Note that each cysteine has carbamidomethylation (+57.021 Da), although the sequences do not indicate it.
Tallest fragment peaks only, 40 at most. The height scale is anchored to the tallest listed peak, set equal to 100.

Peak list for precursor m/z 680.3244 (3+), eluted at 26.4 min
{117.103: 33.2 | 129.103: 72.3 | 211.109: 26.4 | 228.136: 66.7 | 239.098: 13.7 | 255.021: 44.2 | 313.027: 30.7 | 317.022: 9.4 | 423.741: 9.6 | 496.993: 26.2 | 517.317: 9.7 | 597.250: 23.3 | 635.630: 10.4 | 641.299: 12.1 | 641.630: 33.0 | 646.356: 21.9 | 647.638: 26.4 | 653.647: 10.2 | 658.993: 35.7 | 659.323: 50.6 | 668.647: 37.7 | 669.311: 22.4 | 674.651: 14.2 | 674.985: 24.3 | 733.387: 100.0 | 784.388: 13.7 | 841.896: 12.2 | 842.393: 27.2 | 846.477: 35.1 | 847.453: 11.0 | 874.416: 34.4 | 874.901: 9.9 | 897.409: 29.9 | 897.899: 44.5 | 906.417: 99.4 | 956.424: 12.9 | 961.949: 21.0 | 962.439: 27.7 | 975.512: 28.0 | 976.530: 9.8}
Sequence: VQEDKEM[Oxidation]GMEISENQKK (55%); VQEDKEMGM[Oxidation]EISENQKK (45%)
Localization is not certain.
Observed mass: 2037.951 Da
Assignments under the best match: 517.32 = y4; 646.36 = y5; 733.39 = y6; 846.48 = y7; 423.74 = y7++; 975.51 = y8; 784.39 = y13++; 841.90 = y14++; 906.42 = y15++; 228.14 = b2; 597.25 = b10++; 129.10 = y1-H2O; 874.42 = y15-CH4SO++; 897.41 = y15-H2O++; 897.90 = y15-NH3++; 961.95 = y16-NH3++; 211.11 = b2-NH3; 658.99 = prec-CH4SO+++; 674.65 = prec-NH3+++; 659.32 = prec-CH4SO+++ isotope; 674.99 = prec-NH3+++ isotope

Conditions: This sample is of Homo sapiens origin. The protease here was trypsin. The technique used to fragment the peptides was HCD.